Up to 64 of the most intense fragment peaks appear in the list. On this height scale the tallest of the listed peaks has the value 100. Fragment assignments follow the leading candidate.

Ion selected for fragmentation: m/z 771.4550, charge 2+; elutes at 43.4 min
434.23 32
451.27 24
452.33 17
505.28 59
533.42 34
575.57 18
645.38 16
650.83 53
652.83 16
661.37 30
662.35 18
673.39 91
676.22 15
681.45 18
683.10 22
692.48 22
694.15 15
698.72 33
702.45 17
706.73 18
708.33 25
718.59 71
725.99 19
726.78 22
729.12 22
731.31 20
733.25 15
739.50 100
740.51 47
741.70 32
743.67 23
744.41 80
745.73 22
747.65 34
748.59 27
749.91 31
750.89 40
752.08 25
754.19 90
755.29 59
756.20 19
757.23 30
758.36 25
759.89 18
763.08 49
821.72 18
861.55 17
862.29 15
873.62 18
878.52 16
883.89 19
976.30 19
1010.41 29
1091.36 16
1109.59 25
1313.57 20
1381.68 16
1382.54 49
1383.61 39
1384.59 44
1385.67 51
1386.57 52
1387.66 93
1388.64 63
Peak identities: y1+ (451.27) | y3+ (681.45) | b1+ (434.23) | b2+ (533.42) | b3+ (661.37) | b5+ (861.55) | a2+ (505.28)
Proposed sequence: [+304.2071]-EVQISTEK[+304.2071] [0.85]
PTMs: a TMTpro tag on the N-terminus and a TMTpro tag on K8 | Formula: C55[13C]14H118N12[15N]4O22 | Cleavages seen: 5 of 7 | From protein: Intermembrane lipid transfer protein VPS13C (VPS13C, Q709C8) | Protein positions: 1055-1062 | Species: Homo sapiens | Neutral mass: 1540.895 Da | Stretches of unproven order: I4-S5, T6-E7

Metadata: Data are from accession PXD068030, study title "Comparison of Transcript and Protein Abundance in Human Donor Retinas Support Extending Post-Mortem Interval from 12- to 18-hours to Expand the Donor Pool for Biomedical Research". The sample was sourced from Homo sapiens. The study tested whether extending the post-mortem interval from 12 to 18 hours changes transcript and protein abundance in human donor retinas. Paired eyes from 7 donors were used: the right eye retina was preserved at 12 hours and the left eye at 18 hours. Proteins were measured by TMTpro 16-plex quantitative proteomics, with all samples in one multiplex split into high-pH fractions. Sample details: material: retina (macular punch inferior to fovea); mixed in multiplex: post-mortem interval 12 h and 18 h, 7 donors; fraction: high pH fraction 23% acetonitrile. The proteins were cleaved with trypsin. Instrument: Orbitrap Eclipse, CID. The fragment scans are low resolution (about ±0.5 m/z).